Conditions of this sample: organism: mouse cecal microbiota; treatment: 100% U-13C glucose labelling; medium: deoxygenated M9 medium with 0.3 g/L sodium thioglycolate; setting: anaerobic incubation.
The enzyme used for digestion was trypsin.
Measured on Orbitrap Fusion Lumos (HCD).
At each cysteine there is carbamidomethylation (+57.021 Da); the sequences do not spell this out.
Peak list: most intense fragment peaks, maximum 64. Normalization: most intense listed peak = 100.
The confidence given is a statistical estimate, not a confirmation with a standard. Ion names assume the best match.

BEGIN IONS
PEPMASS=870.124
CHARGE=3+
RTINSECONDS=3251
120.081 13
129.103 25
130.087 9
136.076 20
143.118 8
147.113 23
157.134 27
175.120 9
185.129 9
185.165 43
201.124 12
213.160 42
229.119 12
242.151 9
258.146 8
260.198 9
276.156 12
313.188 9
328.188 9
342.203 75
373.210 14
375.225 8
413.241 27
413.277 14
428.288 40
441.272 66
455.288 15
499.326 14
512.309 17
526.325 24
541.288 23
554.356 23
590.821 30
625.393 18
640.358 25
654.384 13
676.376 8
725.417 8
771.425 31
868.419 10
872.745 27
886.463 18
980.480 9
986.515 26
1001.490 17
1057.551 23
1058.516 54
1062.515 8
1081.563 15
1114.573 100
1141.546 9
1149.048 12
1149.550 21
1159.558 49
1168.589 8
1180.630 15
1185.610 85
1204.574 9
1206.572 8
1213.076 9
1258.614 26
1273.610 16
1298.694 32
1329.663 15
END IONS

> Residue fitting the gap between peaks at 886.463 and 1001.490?
The gap comes to 115.027. The residue that fits is aspartate (D), residue mass 115.027.

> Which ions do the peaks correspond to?
y1-H2O 129.103
y1-NH3 130.087
y1 147.113
a2 185.165
b2 213.160
internal VTG 258.146
y2 260.198
internal ALQ 313.188
b3 342.203
b4 413.241
y4 428.288
y5 499.326
b5 526.325
b6 654.384
b7 725.417
y9 886.463
y10 1001.490
y11 1058.516
b10 1081.563
y12-H2O 1141.546
y12 1159.558
b11 1180.630
y13 1258.614
y14 1329.663

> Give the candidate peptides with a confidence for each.
1. LVEALQANNQVVAVTGDGTNDAPALK (confidence 99%)